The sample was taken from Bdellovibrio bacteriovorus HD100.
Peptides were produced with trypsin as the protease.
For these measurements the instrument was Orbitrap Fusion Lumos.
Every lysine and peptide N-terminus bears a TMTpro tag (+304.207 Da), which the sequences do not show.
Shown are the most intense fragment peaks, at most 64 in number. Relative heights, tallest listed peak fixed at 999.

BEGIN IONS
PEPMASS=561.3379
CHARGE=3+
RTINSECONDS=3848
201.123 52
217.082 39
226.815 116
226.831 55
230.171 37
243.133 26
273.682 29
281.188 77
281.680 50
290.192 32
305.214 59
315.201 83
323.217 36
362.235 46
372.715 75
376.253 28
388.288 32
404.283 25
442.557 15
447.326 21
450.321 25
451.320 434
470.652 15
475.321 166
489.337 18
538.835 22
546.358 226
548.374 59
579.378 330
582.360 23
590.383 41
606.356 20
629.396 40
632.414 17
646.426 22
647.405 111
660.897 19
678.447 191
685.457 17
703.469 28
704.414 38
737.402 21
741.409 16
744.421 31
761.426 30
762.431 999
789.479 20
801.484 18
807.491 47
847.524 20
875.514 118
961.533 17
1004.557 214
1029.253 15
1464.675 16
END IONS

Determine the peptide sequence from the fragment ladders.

Since the precursor at m/z 561.3379 has charge 3+, its neutral mass is 1680.992 Da.

We read the y series from the C-terminus, starting from water plus a proton (19.018):
y1 451.320: +432.302 = K(+304.21)
y2 579.378: +128.058 = Q
y3 678.447: +99.069 = V
y4 807.491: +129.044 = E
Intact peptide (MH+) less the final y ion: 874.51 = an unresolved gap

b ladder, read from the N-terminal end, beginning with a proton (1.007):
b1 362.235: +361.228 = G with the terminal +304.21
b2 475.321: +113.086 = L/I
b3 546.358: +71.037 = A
b4 647.405: +101.047 = T
b5 762.431: +115.026 = D
b6 875.514: +113.083 = L/I
b7 1004.557: +129.043 = E
Difference between MH+ less water and the last b ion: 659.43 = an unresolved gap

The peptide in the match is GLATDIEVQK, at 1680.991 Da by calculation. Caveat: nothing in these steps tells L from I.

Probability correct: 0.99
Fragment matches: TD internal = 217.082 | IE internal = 243.133 | y2-NH3^2 = 281.680 | y2^2 = 290.192 | intact tag = 305.214 | b1 = 362.235 | a2 = 447.326 | y1 = 451.320 | b2 = 475.321 | b3 = 546.358 | y2 = 579.378 | b4-H2O = 629.396 | b4 = 647.405 | y3 = 678.447 | b5-H2O = 744.421 | b5 = 762.431 | y4-H2O = 789.479 | y4 = 807.491 | a6 = 847.524 | b6 = 875.514 | b7 = 1004.557